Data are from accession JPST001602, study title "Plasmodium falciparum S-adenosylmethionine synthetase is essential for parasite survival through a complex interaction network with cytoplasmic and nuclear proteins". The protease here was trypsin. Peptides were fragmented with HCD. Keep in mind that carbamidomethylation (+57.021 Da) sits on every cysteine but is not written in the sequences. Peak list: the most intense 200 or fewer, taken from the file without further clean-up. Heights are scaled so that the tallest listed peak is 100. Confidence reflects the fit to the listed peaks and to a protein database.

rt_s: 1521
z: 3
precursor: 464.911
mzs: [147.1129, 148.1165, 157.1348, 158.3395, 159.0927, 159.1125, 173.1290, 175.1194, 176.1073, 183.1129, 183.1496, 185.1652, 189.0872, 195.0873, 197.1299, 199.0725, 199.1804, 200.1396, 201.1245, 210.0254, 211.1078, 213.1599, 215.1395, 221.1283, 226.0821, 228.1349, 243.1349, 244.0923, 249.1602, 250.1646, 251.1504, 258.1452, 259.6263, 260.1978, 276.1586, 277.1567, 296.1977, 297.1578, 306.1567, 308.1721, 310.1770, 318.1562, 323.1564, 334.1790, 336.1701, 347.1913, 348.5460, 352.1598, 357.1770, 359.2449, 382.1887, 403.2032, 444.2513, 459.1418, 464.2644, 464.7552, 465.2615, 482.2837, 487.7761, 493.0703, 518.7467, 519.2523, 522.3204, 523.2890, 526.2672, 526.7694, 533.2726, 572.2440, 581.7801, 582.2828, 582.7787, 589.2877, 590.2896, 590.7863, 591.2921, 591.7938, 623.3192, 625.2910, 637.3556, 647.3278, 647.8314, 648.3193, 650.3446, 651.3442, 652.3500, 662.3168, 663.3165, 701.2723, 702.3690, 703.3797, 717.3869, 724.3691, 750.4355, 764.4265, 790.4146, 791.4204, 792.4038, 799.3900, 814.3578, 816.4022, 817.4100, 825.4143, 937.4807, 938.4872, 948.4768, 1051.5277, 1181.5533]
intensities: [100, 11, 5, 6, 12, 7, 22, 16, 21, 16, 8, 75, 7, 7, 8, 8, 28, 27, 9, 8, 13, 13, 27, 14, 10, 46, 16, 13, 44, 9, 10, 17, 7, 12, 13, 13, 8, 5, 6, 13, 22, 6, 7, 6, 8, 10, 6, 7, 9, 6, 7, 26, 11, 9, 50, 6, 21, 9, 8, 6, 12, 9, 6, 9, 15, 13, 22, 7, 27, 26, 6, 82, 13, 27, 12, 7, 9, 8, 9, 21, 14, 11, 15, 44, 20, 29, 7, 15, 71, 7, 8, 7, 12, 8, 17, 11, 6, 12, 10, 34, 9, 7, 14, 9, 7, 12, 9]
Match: VIENFKEWAEK, probability 0.99
Mods: none
Molecular formula: C65H97N15O19
Calculated monoisotopic mass: 1391.7085 Da
Matched intensity: 31%
Cleavages seen: 10 of 10
Matched peaks:
m/z 147.1129: y1
m/z 185.1652: a2
m/z 662.3168: y5
m/z 581.7801: y9-H2O 2+
m/z 590.7863: y9 2+
m/z 582.2828: y9-H2O 2+ isotope
m/z 533.2726: y4
m/z 647.3278: y10 2+
m/z 258.1452: y2-H2O
m/z 790.4146: y6
m/z 526.2672: y8 2+
m/z 937.4807: y7
m/z 647.8314: y10 2+ isotope
m/z 213.1599: b2
m/z 526.7694: y8 2+ isotope
m/z 276.1586: y2
m/z 1051.5277: y8
m/z 591.2921: int(FKEW)
m/z 159.0927: imm(W)
m/z 148.1165: y1 isotope
m/z 791.4204: y6 isotope
m/z 347.1913: y3
m/z 938.4872: y7 isotope
m/z 357.1770: int(IEN)
m/z 663.3165: y5 isotope